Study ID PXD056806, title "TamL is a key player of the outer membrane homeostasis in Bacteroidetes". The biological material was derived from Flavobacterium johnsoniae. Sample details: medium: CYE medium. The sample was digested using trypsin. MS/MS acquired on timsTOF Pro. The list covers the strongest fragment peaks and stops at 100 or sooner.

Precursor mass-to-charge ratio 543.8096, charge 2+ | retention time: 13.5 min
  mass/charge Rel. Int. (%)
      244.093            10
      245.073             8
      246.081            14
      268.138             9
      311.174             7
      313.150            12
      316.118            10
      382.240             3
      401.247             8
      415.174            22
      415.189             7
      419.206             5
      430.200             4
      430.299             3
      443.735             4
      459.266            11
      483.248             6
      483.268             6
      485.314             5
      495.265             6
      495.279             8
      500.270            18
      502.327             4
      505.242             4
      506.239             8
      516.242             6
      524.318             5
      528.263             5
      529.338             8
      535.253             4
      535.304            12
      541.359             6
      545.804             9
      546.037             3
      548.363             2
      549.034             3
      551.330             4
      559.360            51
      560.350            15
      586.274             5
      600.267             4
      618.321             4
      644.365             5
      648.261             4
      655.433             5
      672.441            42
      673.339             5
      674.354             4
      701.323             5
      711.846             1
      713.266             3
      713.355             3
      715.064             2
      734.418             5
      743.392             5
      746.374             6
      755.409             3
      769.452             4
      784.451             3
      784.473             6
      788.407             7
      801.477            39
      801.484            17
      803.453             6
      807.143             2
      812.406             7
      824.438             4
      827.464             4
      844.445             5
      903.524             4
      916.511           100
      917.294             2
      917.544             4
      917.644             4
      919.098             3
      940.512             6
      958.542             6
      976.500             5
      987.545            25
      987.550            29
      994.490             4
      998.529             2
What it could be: {"VADEIGQVKK": "almost certain"}
PTMs: none
Precursor mass error: -3.2 ppm
Backbone bonds with an ion: 9 of 9
Order not fixed by the main ion series: none
Assigned peaks:
  502.33 y4
  559.36 y5
  672.44 y6
  801.48 y7
  401.25 y7^2
  916.51 y8
  987.55 y9
  415.19 b4
  528.26 b5
  713.36 b7
  812.41 b8
  940.51 b9
  485.31 y4-NH3
  784.45 y7-NH3
  500.27 a5
  535.30 parent-NH3^2